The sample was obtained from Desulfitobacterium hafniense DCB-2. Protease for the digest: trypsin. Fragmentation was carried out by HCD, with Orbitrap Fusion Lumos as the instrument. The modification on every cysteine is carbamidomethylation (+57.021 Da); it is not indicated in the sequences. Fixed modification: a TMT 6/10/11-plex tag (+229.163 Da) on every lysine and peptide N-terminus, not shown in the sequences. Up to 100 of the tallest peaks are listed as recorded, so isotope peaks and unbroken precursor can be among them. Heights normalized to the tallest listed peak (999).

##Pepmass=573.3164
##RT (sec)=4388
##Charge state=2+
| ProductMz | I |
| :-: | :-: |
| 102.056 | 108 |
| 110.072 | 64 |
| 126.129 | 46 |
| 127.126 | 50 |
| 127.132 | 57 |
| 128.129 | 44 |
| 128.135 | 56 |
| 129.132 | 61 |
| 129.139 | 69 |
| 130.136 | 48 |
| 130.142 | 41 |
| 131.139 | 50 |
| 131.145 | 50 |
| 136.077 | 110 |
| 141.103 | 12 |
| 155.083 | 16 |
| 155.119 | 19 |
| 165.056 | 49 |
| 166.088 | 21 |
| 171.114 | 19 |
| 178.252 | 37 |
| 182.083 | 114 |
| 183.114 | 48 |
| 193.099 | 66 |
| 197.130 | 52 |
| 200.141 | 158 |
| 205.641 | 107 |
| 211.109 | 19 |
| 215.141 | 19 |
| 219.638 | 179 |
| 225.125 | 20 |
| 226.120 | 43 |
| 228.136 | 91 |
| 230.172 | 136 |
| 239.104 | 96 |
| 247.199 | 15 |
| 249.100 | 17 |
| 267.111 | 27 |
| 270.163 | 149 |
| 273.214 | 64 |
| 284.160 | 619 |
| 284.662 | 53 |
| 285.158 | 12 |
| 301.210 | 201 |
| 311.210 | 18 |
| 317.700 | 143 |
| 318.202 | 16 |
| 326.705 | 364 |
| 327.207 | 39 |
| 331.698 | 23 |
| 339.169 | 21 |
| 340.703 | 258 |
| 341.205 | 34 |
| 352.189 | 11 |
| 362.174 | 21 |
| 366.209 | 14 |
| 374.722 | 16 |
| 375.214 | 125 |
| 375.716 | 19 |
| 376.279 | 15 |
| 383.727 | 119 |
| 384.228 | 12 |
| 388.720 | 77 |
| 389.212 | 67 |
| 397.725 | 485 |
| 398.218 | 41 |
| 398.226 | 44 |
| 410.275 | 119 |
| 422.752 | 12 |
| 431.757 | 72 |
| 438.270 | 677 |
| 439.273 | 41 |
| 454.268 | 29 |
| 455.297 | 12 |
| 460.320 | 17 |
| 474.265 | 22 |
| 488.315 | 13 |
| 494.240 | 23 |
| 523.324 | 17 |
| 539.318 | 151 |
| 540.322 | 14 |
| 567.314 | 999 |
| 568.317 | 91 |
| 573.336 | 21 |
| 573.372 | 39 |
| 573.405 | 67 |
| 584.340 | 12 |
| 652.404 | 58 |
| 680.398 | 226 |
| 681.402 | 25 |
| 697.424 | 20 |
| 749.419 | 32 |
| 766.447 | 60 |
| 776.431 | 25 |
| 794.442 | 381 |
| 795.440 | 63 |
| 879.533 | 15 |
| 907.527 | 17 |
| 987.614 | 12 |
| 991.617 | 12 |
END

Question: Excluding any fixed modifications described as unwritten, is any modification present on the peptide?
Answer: No.

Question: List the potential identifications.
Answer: AHEINIGY 99%

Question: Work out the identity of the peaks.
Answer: 102.056 [E immonium], 110.072 [H immonium], 126.129 [reporter], 127.126 [reporter], 127.132 [reporter], 128.129 [reporter], 128.135 [reporter], 129.132 [reporter], 129.139 [reporter], 130.136 [reporter], 130.142 [reporter], 131.139 [reporter], 131.145 [reporter], 136.077 [Y immonium], 171.114 [internal IG], 182.083 [y1], 200.141 [internal IN-CO], 228.136 [internal IN], 230.172 [whole tag], 239.104 [y2], 249.100 [internal HE-H2O], 267.111 [internal HE], 273.214 [a1], 285.158 [internal NIG], 301.210 [b1], 331.698 [b4-H2O++], 340.703 [b4++], 341.205 [b4++ 13C], 352.189 [y3], 388.720 [b5-H2O++], 389.212 [b5-NH3++], 397.725 [b5++], 398.226 [b5++ 13C], 410.275 [a2], 438.270 [b2], 439.273 [b2 13C], 454.268 [b6++], 474.265 [b7-NH3++], 494.240 [internal HEIN], 539.318 [a3], 540.322 [a3 13C], 567.314 [b3], 568.317 [b3 13C], 652.404 [a4], 680.398 [b4], 681.402 [b4 13C], 766.447 [a5], 776.431 [b5-H2O], 794.442 [b5], 795.440 [b5 13C], 879.533 [a6], 907.527 [b6]